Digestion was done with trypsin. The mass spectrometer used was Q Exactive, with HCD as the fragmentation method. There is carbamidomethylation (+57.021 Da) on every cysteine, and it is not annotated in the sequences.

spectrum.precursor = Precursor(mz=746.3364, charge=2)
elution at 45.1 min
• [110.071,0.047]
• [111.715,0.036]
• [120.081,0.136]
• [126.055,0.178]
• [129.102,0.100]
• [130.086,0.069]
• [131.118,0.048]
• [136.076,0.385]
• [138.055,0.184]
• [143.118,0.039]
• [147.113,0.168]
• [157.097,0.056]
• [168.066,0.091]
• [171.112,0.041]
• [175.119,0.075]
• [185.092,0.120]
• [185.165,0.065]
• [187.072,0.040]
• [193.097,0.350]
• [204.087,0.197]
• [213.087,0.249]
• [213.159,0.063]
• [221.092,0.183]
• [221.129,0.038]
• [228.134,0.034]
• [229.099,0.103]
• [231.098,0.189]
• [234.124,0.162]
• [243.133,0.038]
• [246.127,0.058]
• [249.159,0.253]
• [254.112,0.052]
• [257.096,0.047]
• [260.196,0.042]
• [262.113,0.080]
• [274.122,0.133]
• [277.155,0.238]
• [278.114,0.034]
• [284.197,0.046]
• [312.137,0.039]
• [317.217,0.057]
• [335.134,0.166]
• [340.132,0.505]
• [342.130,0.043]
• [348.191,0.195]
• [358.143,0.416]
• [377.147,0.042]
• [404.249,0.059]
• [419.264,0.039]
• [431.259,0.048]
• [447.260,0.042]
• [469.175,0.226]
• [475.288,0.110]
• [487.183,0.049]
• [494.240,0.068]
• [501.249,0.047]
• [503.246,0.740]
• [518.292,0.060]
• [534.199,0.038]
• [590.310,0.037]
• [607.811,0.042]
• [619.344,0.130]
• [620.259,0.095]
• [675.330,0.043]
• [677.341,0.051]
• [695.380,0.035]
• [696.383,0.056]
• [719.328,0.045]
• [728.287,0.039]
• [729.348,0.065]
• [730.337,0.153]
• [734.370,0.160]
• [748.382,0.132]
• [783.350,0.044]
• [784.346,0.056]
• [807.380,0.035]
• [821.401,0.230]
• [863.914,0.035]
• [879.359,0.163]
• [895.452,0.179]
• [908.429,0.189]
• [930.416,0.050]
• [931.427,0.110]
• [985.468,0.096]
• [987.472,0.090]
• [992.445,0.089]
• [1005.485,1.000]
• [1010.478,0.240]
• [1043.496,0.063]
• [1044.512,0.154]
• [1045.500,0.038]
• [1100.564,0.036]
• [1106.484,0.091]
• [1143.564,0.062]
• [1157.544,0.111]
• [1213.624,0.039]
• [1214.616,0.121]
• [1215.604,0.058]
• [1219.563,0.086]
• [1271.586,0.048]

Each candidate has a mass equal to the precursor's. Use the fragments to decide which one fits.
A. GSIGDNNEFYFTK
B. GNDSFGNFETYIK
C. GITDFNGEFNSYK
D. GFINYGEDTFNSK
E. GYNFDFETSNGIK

E.

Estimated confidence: 90%
Labelled peaks: {"y(1)": 147.113, "y(2)": 260.196, "y(3)": 317.217, "y(4)": 431.259, "y(5)": 518.292, "y(6)": 619.344, "y(7)": 748.382, "y(8)": 895.452, "y(9)": 1010.478, "y(10)": 1157.544, "y(11)": 1271.586, "b(2)": 221.092, "b(3)": 335.134, "y(1)-H2O": 129.102, "y(1)-NH3": 130.086, "a(2)": 193.097, "int. NFD": 377.147, "imm. F": 120.081, "imm. Y": 136.076}